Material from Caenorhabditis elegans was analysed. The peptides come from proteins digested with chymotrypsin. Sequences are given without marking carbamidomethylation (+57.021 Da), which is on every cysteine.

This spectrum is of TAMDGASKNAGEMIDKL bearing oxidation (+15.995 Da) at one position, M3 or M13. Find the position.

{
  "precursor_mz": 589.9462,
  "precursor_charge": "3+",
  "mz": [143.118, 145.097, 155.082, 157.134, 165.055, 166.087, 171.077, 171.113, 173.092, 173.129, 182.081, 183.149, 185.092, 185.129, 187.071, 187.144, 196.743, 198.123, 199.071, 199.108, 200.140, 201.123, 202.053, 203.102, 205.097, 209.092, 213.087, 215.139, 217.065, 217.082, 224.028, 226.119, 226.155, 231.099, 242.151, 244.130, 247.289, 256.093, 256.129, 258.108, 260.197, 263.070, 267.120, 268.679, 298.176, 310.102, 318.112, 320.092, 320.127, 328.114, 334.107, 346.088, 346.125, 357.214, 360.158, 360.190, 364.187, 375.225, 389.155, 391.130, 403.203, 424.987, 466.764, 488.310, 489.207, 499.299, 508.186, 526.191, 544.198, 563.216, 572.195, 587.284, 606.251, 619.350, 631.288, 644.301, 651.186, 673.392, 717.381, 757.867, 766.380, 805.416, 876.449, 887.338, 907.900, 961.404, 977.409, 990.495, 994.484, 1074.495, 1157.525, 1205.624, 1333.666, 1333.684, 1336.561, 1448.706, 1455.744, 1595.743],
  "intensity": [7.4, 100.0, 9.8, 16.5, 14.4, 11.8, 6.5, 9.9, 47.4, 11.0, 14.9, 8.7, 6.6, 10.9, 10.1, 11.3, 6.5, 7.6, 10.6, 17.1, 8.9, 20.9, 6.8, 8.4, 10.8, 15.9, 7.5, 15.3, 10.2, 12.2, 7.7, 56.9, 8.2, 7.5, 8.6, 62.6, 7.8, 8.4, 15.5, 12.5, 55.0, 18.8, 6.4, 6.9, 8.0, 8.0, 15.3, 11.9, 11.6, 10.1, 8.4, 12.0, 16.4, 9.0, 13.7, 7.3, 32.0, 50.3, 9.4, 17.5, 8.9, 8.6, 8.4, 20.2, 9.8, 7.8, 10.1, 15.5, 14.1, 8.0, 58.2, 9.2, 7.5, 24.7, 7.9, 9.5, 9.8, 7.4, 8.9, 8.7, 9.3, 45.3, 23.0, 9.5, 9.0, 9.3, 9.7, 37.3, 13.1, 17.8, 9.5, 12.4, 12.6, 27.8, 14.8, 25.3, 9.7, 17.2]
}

The position is M3, as in TAM(+15.99)DGASKNAGEMIDKL. Take y7 at 805.416, y9 at 990.495 and y13 at 1333.684: this evidence fits M3 and not M13.

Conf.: secure
Peak identities: 145.097 [a2] | 155.082 [b2-H2O] | 173.092 [b2] | 256.129 [b3-CH4SO] | 258.108 [internal AGE] | 260.197 [y2] | 318.112 [internal GEM] | 320.092 [internal M(+15.99)DG] | 320.127 [b3] | 334.107 [internal AM(+15.99)D] | 357.214 [y3-H2O] | 360.158 [internal MID] | 375.225 [y3] | 391.130 [internal AM(+15.99)DG] | 488.310 [y4] | 563.216 [b6] | 619.350 [y5] | 805.416 [y7] | 876.449 [y8] | 990.495 [y9] | 1205.624 [y11] | 1333.684 [y13] | 1448.706 [y14] | 1595.743 [y15]